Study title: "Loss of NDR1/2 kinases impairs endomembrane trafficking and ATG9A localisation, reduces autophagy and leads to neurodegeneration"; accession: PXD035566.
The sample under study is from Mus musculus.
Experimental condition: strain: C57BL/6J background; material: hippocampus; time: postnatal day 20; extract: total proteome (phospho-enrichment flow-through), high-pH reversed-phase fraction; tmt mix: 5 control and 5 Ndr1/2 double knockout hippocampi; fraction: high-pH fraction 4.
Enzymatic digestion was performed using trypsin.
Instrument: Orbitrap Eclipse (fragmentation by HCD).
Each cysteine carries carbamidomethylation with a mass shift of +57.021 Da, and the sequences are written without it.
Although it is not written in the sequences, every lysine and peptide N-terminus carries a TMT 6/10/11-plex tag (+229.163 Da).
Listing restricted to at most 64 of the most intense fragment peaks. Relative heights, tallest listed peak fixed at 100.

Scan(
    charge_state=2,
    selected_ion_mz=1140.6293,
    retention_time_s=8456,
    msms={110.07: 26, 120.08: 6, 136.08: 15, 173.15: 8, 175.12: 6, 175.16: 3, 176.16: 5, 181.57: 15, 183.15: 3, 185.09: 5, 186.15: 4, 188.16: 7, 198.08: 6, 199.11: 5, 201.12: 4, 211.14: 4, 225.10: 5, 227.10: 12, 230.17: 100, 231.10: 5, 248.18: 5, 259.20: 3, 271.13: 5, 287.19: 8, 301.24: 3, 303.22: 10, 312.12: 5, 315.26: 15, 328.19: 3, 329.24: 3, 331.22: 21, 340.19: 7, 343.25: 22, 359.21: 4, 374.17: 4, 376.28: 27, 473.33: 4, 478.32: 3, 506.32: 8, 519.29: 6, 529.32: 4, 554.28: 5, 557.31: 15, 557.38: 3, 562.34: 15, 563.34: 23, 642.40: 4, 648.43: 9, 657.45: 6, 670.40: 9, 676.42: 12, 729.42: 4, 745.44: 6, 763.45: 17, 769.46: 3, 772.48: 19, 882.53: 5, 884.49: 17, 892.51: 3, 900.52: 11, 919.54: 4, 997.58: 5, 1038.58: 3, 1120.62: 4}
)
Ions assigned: y1 at 376.28, y3 at 562.34, y5 at 772.48, y6 at 919.54, y8 at 1120.62, b1 at 331.22, b3 at 557.31, b4 at 670.40, b5 at 769.46, b6 at 884.49, b7 at 997.58, a1 at 303.22, a3 at 529.32, a4 at 642.40, int IVD at 328.19, int PEI at 340.19, int PEIVD at 554.28, imm. F at 120.08, imm. Y at 136.08, tag ion at 230.17
Suggested sequence: TPEIVDLYSNFPIGEK
Chance of being right: 0.99
PTMs: only the fixed ones; Formula: C100[13C]8H168N20[15N]2O31; Calculated monoisotopic mass: 2279.2455 Da; Matched intensity: 48%; Species: Mus musculus